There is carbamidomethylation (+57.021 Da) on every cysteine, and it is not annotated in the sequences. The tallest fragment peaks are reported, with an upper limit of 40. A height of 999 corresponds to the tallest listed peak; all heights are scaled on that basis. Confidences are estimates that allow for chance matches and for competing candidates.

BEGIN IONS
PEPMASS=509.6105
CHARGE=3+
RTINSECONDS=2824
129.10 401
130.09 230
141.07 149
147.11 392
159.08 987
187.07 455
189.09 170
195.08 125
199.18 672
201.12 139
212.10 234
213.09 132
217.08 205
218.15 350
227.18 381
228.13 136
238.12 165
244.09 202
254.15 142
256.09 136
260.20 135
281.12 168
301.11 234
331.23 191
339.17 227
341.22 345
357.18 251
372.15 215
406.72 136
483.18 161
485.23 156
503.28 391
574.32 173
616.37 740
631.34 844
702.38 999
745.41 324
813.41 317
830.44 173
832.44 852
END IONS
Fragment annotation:
* 147.11 = y1 +K
* 218.15 = y2 +A
* 331.23 = y3 +I
* 574.32 = y5 +NE
* 631.34 = y6 +G
* 702.38 = y7 +A
* 830.44 = y8 +Q
* 227.18 = b2 +IL
* 341.22 = b3 +N
* 129.10 = y1-H2O
* 130.09 = y1-NH3
* 201.12 = y2-NH3
* 813.41 = y8-NH3
* 406.72 = y8-H2O(2+)
* 199.18 = a2
* 141.07 = int SA-H2O
* 159.08 = int SA
* 212.10 = int NP
* 228.13 = int LN
* 244.09 = int NE
* 301.11 = int GNE
* 339.17 = int NEI-H2O
* 357.18 = int NEI
* 372.15 = int AGNE
* 485.23 = int PSATQ
Best match: ILNPSATQAGNEIAK, probability 99%
Modifications: none; Formula: C65H111N19O23; Neutral mass: 1525.810 Da; Residues whose order the peaks leave open: P4-T7, N11-E12
Probably mixed in: DASELDQLK, charge 2, m/z 509.76; its peaks: b2 187.07, y2 260.20, y4 503.28, y5 616.37, y6 745.41, y7 832.44

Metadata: Origin (species): Segatella baroniae B14. Sample conditions: strain: B14; material: cells; medium: M2-B. Proteins were cut into peptides with trypsin. Acquisition: HCD on Q Exactive HF.